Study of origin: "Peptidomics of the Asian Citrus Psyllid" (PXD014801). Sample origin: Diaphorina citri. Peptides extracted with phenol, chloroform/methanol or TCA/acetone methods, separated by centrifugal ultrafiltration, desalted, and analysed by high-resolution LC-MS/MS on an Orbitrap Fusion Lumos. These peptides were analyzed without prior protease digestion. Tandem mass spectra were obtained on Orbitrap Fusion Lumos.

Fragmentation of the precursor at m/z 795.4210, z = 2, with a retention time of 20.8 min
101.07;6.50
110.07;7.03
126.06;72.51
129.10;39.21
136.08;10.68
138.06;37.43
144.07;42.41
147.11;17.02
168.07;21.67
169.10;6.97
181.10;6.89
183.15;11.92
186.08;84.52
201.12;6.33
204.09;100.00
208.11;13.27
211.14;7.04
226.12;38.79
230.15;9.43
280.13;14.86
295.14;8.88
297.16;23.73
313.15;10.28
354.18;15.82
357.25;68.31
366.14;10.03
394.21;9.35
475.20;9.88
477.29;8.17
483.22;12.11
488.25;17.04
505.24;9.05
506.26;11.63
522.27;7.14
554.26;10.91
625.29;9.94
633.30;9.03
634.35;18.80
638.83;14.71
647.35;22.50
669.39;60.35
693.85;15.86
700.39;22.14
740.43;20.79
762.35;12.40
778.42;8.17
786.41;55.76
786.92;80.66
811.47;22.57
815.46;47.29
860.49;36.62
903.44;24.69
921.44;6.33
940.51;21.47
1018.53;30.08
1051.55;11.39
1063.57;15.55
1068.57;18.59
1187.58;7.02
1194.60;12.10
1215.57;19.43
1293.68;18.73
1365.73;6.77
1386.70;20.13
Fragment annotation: 147.11 y1 +K, 357.25 y3 +PL, 669.39 y6 +PSQ, 740.43 y7 +A, 811.47 y8 +A, 940.51 y9 +E, 1068.57 y10 +Q, 1293.68 y12 +PQ, 647.35 y12++, 226.12 b2 +QP, 297.16 b3 +A, 394.21 b4 +P, 522.27 b5 +Q, 921.44 b9, 129.10 y1-H2O, 1051.55 y10-NH3, 638.83 y12-NH3++, 208.11 b2-H2O, 280.13 b3-NH3, 505.24 b5-NH3, 633.30 b6-NH3, 762.35 b7-NH3, 903.44 b9-H2O, 1215.57 b12-H2O, 101.07 a1, 786.41 prec-H2O++, 169.10 internal-PA, 183.15 internal-PL-CO, 211.14 internal-PL, 295.14 internal-PSQ-H2O, 313.15 internal-PSQ, 354.18 internal-PQQ, 483.22 internal-PQQE, 554.26 internal-PQQEA, 625.29 internal-PQQEAA, 786.92 prec-H2O++ isotope
Peptide call: QPAPQQEAAPSQPLK (prob. 0.99)
Modified residues: none; Chemical formula: C69H112N20O23; Precursor error: +4.1 ppm; Intensity explained: 52%; Backbone bonds with an ion: 10 of 14; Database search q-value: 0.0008; From protein: Protein obstructor-E (LOC103506532, A0A1S3CWB5); Species: Diaphorina citri; Precursor neutral mass: 1588.827 Da